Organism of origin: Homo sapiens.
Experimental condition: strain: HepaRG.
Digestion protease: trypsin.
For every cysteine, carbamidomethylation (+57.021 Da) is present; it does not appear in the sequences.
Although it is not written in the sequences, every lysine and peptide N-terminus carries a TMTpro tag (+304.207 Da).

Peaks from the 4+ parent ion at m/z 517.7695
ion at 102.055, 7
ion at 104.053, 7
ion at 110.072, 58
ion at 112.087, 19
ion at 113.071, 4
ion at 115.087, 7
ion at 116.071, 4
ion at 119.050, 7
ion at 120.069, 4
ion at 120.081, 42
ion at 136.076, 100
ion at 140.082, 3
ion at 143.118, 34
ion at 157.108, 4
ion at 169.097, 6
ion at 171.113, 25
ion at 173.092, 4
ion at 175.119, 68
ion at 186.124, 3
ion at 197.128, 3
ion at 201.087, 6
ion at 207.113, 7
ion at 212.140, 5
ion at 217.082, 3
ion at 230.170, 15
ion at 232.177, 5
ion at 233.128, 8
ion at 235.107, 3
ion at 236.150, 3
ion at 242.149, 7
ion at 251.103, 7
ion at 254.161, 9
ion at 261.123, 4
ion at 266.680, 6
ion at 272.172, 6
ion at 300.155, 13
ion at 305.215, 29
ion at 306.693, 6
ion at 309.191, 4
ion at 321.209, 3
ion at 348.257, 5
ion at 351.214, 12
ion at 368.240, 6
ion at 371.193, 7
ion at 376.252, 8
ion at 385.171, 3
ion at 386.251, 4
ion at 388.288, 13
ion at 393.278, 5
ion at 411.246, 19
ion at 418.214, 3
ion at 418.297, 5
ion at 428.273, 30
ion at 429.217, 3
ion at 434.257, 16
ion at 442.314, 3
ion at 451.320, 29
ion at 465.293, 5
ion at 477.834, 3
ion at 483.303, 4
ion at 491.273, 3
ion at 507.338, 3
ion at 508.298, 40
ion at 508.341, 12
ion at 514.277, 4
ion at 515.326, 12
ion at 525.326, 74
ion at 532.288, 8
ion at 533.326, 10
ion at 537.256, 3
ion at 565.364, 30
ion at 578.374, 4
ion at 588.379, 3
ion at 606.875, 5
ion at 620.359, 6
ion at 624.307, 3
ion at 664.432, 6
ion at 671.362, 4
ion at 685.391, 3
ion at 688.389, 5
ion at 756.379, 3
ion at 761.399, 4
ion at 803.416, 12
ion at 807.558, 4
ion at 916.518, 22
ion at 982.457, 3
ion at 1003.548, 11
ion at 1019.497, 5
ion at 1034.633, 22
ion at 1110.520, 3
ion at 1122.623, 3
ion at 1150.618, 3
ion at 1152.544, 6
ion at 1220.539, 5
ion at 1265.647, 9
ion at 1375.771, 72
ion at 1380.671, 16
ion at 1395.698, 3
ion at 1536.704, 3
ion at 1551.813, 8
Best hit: ARPATDSFDDYPPRR
P(correct): 99%
Modifications: only the fixed ones; Intensity explained: 52%; Bonds covered: 10 of 14; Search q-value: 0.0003; From protein: Eukaryotic translation initiation factor 4B (EIF4B, P23588); Protein positions: 201-215; Measured neutral mass: 2067.049 Da; Residues whose order the peaks leave open: P3-D6, P13-R14
Peak labels: 175.12 (y1 +R); 428.27 (y3 +PR); 525.33 (y4 +P); 688.39 (y5 +Y); 803.42 (y6 +D); 1152.54 (y9 +SFD); 1536.70 (y13); 376.25 (b1 +A); 266.68 (b2^2 +R); 916.52 (b6); 1003.55 (b7 +S); 1150.62 (b8 +F); 1265.65 (b9 +D); 1380.67 (b10 +D); 157.11 (y1-H2O); 411.25 (y3-NH3); 508.30 (y4-NH3); 671.36 (y5-NH3); 515.33 (b2-NH3); 306.69 (b3-NH3^2); 348.26 (a1); 1122.62 (a8); 169.10 (int PA); 173.09 (int AT); 207.11 (int SF-CO); 217.08 (int TD); 233.13 (int YP-CO); 235.11 (int SF); 254.16 (int RP); 261.12 (int YP); 351.21 (int PPR); 385.17 (int PATD); 514.28 (int YPPR); 112.09 (immonium R-NH3); 120.08 (immonium F); 136.08 (immonium Y); 305.22 (intact tag)